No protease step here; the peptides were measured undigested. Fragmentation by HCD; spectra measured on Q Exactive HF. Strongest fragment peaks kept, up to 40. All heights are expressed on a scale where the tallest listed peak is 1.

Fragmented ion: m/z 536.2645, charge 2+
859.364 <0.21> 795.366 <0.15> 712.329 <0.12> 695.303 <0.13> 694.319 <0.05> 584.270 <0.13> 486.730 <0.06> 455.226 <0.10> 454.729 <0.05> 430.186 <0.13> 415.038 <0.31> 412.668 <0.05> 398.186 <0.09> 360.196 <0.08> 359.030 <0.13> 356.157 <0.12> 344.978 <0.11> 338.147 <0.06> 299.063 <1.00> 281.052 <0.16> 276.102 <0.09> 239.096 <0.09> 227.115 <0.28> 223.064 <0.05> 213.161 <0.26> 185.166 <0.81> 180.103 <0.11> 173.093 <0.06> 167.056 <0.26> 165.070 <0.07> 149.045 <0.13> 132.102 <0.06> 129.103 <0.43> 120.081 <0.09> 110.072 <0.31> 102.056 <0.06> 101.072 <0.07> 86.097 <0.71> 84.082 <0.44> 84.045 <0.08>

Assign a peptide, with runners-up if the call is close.
VIM[+15.9949]QEVEHA
How sure: very strong, 99%

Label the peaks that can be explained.
185.17 is a2, 86.10 is L/I immonium, 110.07 is H immonium, 227.12 is y2, 213.16 is b2, 859.36 is y7, 795.37 is y7-CH4SO, 430.19 is y7++, 584.27 is y5, 695.30 is y6-NH3, 712.33 is y6, 356.16 is y3, 455.23 is y4, 276.10 is M[+15.9949]Q internal, 398.19 is y7-CH4SO++, 84.05 is E-H2O immonium, 360.20 is b3, 101.07 is Q immonium, 102.06 is E immonium, 486.73 is y8++, 338.15 is y3-H2O, 454.73 is y8-CH4SO++, 694.32 is y6-H2O